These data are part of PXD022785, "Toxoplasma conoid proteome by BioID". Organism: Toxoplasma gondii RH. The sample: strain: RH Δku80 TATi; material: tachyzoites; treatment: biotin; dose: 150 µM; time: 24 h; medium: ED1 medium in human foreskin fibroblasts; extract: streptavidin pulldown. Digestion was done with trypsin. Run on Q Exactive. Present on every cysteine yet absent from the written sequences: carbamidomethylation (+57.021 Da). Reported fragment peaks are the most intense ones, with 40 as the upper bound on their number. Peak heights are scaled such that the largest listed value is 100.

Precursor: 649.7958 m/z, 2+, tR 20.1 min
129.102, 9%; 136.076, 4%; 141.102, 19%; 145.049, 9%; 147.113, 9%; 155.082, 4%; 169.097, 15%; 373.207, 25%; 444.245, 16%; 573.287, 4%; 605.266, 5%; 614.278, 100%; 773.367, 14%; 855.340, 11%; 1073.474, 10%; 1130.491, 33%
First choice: APGGGGEAEEAPEK (almost certain)
Mass error: -1.2 ppm
Share of listed intensity explained: 94%
Bonds covered: 8 of 13
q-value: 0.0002
Protein match: Eukaryotic translation initiation factor 4E,putative (BN1205_100160, B6K9H1)
Position in protein: 436-449
Assigned peaks:
| m/z | ion |
|---|---|
| 129.102 | y1-H2O |
| 141.102 | a2 |
| 147.113 | y1 |
| 155.082 | int. PG |
| 169.097 | b2 |
| 373.207 | y3 |
| 444.245 | y4 |
| 573.287 | y5 |
| 614.278 | y13 2+ |
| 773.367 | y7 |
| 855.340 | b10 |
| 1073.474 | y11 |
| 1130.491 | y12 |